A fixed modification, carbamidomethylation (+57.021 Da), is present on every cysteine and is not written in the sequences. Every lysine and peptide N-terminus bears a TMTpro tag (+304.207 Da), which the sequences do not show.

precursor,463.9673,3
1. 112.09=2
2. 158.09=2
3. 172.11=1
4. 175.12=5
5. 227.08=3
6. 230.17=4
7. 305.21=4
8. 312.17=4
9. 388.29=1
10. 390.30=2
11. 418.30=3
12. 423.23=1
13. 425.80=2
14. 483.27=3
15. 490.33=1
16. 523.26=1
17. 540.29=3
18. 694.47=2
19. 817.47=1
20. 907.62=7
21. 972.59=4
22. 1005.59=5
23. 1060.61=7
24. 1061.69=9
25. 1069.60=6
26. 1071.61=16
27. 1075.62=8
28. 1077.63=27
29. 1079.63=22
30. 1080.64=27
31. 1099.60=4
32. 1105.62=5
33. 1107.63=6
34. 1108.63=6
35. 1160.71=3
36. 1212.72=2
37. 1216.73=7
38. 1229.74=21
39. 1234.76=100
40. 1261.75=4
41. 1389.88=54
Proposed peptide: IKGPGPGR
ID confidence: 90%
Modifications: only the fixed ones; Formula: C50[13C]14H110N14[15N]4O15; Theoretical neutral mass: 1388.8749 Da; Precursor mass error: +3.7 ppm; Residues the ladder does not order: P4-G5, P6-G7
Labelled peaks:
1. 112.09=2 immonium R-NH3
2. 158.09=2 y1-NH3
3. 172.11=1 unassigned
4. 175.12=5 y1
5. 227.08=3 unassigned
6. 230.17=4 unassigned
7. 305.21=4 intact tag
8. 312.17=4 y3-NH3
9. 388.29=1 unassigned
10. 390.30=2 a1
11. 418.30=3 b1
12. 423.23=1 unassigned
13. 425.80=2 b2++
14. 483.27=3 y5
15. 490.33=1 unassigned
16. 523.26=1 y6-NH3
17. 540.29=3 y6
18. 694.47=2 unassigned
19. 817.47=1 unassigned
20. 907.62=7 b3
21. 972.59=4 y7
22. 1005.59=5 unassigned
23. 1060.61=7 unassigned
24. 1061.69=9 b5
25. 1069.60=6 unassigned
26. 1071.61=16 unassigned
27. 1075.62=8 unassigned
28. 1077.63=27 unassigned
29. 1079.63=22 unassigned
30. 1080.64=27 unassigned
31. 1099.60=4 unassigned
32. 1105.62=5 unassigned
33. 1107.63=6 unassigned
34. 1108.63=6 unassigned
35. 1160.71=3 unassigned
36. 1212.72=2 unassigned
37. 1216.73=7 unassigned
38. 1229.74=21 unassigned
39. 1234.76=100 unassigned
40. 1261.75=4 unassigned
41. 1389.88=54 prec

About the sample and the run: Digestion of the proteins employed trypsin. Instrument: Orbitrap Exploris 480. Where isotope peaks gave a fragment's charge, it was converted to its singly charged m/z.